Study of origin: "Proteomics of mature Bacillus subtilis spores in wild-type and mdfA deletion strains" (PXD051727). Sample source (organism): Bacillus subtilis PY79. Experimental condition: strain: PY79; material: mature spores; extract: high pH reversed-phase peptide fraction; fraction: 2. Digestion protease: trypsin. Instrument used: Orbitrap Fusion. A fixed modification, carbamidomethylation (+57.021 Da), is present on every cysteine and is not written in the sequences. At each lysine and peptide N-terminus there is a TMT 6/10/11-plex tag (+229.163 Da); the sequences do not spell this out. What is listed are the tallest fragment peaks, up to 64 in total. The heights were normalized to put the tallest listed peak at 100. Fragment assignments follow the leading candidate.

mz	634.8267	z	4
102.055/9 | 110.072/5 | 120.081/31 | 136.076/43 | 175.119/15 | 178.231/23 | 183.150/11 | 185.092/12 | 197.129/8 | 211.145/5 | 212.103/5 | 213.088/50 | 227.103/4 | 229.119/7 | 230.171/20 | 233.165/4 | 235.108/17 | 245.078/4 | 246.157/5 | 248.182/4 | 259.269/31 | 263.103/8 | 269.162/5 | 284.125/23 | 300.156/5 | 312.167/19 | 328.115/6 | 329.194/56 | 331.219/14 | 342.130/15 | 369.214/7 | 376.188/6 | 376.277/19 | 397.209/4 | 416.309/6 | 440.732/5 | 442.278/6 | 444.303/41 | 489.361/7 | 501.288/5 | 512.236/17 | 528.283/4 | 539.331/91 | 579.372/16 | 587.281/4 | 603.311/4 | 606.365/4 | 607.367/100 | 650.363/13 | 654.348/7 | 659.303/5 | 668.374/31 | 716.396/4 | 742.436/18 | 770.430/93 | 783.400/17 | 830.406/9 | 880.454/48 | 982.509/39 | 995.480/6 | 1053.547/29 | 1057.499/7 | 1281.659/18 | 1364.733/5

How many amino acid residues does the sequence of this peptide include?
Residues: 20.

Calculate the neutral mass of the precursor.
Mass (neutral) 2535.278 Da, computed as (m/z − 1.00728) × 4.

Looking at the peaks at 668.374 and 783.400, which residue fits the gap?
The spacing of 115.026 matches aspartate (D), whose residue mass is 115.027.

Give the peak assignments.
- 102.055: immonium E
- 120.081: immonium F
- 136.076: immonium Y
- 175.119: y1
- 183.150: internal PI-CO
- 185.092: internal PD-CO
- 211.145: internal PI
- 213.088: internal PD
- 227.103: internal EP
- 229.119: internal ID
- 230.171: cleaved tag
- 235.108: internal DF-CO
- 245.078: internal DE
- 263.103: internal DF
- 284.125: internal PDA
- 300.156: internal DAI
- 312.167: y3-NH3
- 328.115: internal DPD
- 329.194: y3
- 331.219: b1
- 342.130: internal PDE
- 376.188: internal IDF
- 397.209: internal PDAI
- 416.309: a2
- 440.732: y8++
- 442.278: y4
- 444.303: b2
- 512.236: internal PDAID
- 539.331: y5
- 579.372: a3
- 607.367: b3
- 650.363: y6-H2O
- 659.303: internal PDAIDF
- 668.374: y6
- 742.436: a4
- 770.430: b4
- 783.400: y7
- 880.454: y8
- 982.509: b6
- 995.480: y9
- 1053.547: b7
- 1281.659: b9

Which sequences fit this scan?
  TLYYPDAIDFLDPDEPIPGR, 99%

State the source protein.
Uncharacterized FAD-linked oxidoreductase YvdP (yvdP, O06997), residues 282 to 301.

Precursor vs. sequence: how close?
The calculated value is m/z 634.8257, and the resulting error is +1.6 ppm.

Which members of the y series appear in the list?
y1, y3, y4, y5, y6, y7, y8 and y9.

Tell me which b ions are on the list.
b1, b2, b3, b4, b6, b7 and b9.